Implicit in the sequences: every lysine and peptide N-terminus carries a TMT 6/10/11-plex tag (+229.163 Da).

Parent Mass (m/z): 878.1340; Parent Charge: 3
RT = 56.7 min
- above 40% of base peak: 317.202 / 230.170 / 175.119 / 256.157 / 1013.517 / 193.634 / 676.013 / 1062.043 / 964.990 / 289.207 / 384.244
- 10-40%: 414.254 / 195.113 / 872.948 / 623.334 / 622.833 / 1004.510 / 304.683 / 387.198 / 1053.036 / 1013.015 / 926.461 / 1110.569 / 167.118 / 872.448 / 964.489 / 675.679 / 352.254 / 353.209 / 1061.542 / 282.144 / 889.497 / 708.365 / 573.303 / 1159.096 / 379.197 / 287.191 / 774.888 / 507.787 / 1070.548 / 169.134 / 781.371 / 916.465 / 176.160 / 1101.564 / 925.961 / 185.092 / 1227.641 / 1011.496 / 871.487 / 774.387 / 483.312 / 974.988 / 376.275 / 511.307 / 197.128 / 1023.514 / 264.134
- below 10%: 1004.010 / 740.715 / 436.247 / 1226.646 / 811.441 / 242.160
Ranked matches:
- SPPPPPSPVTSDTESVATLRPDR, probability 99%
PTMs: only the fixed ones
Theoretical neutral mass: 2631.3707 Da
Precursor error: +3.6 ppm
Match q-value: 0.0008
Order taken from the database: P6-S7, P8-V9, T10-D12, T13-E14, S15-R20, P21-D22
Fragment matches:
175.12,y1
387.20,y3
507.79,y9++
622.83,y11++
774.39,y14++
872.45,y16++
964.49,y18++
1013.02,y19++
1061.54,y20++
317.20,b1
414.25,b2
511.31,b3
889.50,b7
811.44,y7-NH3
1226.65,y11-H2O
1227.64,y11-NH3
1004.01,y19-H2O++
1004.51,y19-NH3++
1053.04,y20-NH3++
1101.56,y21-NH3++
871.49,b7-H2O
289.21,a1
483.31,a3
264.13,internal PPS-H2O
282.14,internal PPS
379.20,internal PPPS
573.30,internal PPPPPS
230.17,cleaved tag
623.33,y11++ M+1
774.89,y14++ M+1
872.95,y16++ M+1

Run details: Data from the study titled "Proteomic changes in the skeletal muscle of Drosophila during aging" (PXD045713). Sample from Drosophila melanogaster. Recorded for this sample: run type: fraction series; strain: w1118; material: thorax (skeletal muscle), male; mixed conditions: age 1 week and 8 weeks; fraction: 8. Digested with trypsin. The peptide ions were fragmented by HCD; the mass spectrometer was Orbitrap Fusion.